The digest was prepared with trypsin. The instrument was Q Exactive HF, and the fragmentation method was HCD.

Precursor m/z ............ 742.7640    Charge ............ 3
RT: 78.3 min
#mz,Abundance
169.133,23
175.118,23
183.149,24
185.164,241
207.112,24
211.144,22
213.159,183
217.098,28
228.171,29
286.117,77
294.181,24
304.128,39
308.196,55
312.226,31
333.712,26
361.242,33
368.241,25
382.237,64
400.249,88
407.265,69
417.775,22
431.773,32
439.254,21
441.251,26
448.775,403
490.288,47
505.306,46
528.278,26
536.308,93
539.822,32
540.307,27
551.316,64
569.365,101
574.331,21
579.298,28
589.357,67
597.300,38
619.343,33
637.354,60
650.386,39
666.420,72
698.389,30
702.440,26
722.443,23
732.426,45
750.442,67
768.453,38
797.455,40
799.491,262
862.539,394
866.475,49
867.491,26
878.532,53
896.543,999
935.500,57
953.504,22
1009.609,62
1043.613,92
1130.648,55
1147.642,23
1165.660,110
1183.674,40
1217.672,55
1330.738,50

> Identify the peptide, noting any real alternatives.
{"VIVKEPPVFSSFPPIVETLK": 0.99}

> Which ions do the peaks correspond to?
183.149 is internal-PI-28; 185.164 is a2; 211.144 is internal-PI; 213.159 is b2; 228.171 is internal-VK; 294.181 is internal-PPV; 308.196 is internal-PPI; 312.226 is b3; 333.712 is b6^2+; 361.242 is y3; 382.237 is b7^2+; 400.249 is y7^2+; 407.265 is internal-PPIV; 431.773 is b8^2+; 439.254 is internal-PIVE; 441.251 is internal-PPVF; 448.775 is y8^2+; 490.288 is y4; 505.306 is b9^2+; 528.278 is internal-PPVFS; 536.308 is internal-PPIVE; 539.822 is b10-18^2+; 540.307 is b10-17^2+; 569.365 is b5; 589.357 is y5; 637.354 is internal-PPIVET; 666.420 is b6; 702.440 is y6; 799.491 is y7; 862.539 is b8; 878.532 is y8-18; 896.543 is y8; 1009.609 is b9; 1043.613 is y9; 1130.648 is y10; 1165.660 is b11-18; 1183.674 is b11; 1217.672 is y11; 1330.738 is b12

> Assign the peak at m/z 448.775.
At m/z 448.775: y8^2+, corresponding to the last 8 residues (PPIVETLK), charge 2+.